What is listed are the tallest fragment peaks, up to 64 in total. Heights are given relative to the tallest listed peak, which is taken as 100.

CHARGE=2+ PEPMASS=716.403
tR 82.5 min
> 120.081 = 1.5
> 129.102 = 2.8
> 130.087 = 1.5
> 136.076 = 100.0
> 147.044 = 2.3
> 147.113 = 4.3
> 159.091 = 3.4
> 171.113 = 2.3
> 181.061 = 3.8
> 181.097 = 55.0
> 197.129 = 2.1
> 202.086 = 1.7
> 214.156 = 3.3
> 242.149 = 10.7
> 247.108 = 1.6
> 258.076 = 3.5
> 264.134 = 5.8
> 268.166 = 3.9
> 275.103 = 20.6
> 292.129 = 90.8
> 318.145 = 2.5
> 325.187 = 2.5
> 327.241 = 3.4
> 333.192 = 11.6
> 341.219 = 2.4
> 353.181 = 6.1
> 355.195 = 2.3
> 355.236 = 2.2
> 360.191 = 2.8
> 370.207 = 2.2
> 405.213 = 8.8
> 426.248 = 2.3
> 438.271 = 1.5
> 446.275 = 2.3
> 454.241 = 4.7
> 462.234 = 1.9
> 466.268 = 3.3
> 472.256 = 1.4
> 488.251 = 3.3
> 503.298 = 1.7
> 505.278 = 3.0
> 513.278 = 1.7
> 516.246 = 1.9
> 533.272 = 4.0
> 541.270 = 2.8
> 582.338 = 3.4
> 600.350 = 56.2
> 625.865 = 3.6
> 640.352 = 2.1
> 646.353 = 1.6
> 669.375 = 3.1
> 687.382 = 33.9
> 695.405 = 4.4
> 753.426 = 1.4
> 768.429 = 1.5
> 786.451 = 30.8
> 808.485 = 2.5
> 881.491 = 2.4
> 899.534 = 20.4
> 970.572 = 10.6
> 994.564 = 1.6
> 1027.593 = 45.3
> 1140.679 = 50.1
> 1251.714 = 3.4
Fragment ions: y1+ at 147.113, y2+ at 333.192, y3+ at 446.275, y4+ at 503.298, y5+ at 600.350, y6+ at 687.382, y7+ at 786.451, y8+ at 899.534, y9+ at 970.572, y10+ at 1027.593, y11+ at 1140.679, b2+ at 292.129, b3+ at 405.213, b4+ at 462.234, b5+ at 533.272, b6+ at 646.353, y1-H2O+ at 129.102, y1-NH3+ at 130.087, y6-H2O+ at 669.375, y12-NH3+ at 1251.714, y12-H2O++ at 625.865, b2-NH3+ at 275.103, b5-NH3+ at 516.246, a2+ at 264.134, a5+ at 505.278, int(LG) at 171.113, int(QL-CO) at 214.156, int(QL) at 242.149, int(PGL) at 268.166, int(GAIV) at 341.219, int(SPGL) at 355.195, int(LGAI) at 355.236, int(QLGA) at 370.207, Y immonium at 136.076, W immonium at 159.091
Peptide: YQLGAIVSPGLWK (prob. 99%)
PTMs: none; Chemical formula: C69H106N16O17; Explained intensity: 81%; Bonds covered: 11 of 12; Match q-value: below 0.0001; Taxon: Dicentrarchus labrax; Precursor neutral mass: 1430.791 Da

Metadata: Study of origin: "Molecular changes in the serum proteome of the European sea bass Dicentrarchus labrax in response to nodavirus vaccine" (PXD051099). Organism(s): Dicentrarchus labrax. Recorded for this sample: material: blood serum. The enzyme used for digestion was trypsin. The instrument in this experiment was Orbitrap Exploris 480.